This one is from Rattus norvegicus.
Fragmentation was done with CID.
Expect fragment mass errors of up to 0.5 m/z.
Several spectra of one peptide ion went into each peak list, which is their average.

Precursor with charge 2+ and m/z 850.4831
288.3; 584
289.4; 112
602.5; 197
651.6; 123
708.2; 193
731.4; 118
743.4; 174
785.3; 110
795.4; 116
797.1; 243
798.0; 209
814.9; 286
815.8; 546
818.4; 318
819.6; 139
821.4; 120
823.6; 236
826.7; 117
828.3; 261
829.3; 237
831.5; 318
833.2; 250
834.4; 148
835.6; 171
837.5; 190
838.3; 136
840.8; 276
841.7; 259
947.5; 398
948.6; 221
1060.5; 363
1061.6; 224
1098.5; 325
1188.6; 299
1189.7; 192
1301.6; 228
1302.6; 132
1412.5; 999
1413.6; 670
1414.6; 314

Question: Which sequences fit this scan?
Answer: TLAILQIESEKADLR
Probability: 0.99

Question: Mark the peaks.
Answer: 288.3: y2, 602.5: y5, 651.6: y11(2+), 708.2: y12(2+), 731.4: y6, 743.4: y13(2+), 818.4: y7, 819.6: y7+i, 947.5: y8, 948.6: y8+i, 1060.5: y9, 1061.6: y9+i, 1098.5: b10, 1188.6: y10, 1189.7: y10+i, 1301.6: y11, 1302.6: y11+i, 1412.5: b13, 1413.6: b13+i

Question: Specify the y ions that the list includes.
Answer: y2, y5, y6, y7, y8, y9, y10, y11, y12 and y13.